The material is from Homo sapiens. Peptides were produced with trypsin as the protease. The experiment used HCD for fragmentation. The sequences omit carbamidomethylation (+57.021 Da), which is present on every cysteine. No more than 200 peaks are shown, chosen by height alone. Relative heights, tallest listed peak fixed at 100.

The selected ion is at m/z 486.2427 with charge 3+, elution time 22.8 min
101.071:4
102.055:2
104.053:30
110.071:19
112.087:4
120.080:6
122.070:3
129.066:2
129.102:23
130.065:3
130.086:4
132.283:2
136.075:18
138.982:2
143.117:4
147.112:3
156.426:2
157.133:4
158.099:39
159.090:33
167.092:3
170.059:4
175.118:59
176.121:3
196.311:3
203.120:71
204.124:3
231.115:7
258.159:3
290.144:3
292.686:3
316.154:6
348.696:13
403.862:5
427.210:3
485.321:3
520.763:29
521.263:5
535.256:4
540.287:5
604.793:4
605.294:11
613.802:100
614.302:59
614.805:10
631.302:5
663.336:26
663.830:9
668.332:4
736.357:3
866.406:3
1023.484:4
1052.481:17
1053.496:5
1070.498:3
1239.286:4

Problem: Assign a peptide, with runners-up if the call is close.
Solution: MVWTQDRLHDR - 0.99

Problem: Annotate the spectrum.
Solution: 101.071: Imm-Q, 104.053: Imm-M, 110.071: Imm-H, 112.087: Imm-R-NH3, 159.090: Imm-W, 175.118: y1, 176.121: y1 isotope, 203.120: a2, 204.124: a2 isotope, 231.115: b2, 290.144: y2, 348.696: y5++, 520.763: y8++, 521.263: y8++ isotope, 540.287: y4, 604.793: y9-H2O++, 605.294: y9-NH3++, 613.802: y9++, 614.302: y9++ isotope, 614.805: y9++ 2nd isotope, 663.336: y10++, 1023.484: y8-NH3

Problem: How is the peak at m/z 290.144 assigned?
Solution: Ion: y2. m/z: 290.144. Corresponds to the last 2 residues (DR), charge 1+.

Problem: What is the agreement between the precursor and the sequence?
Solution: Taking 486.2420 as the calculated m/z, the error equals +1.5 ppm.

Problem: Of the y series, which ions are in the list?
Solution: y1, y2, y4, y5, y8, y9 and y10.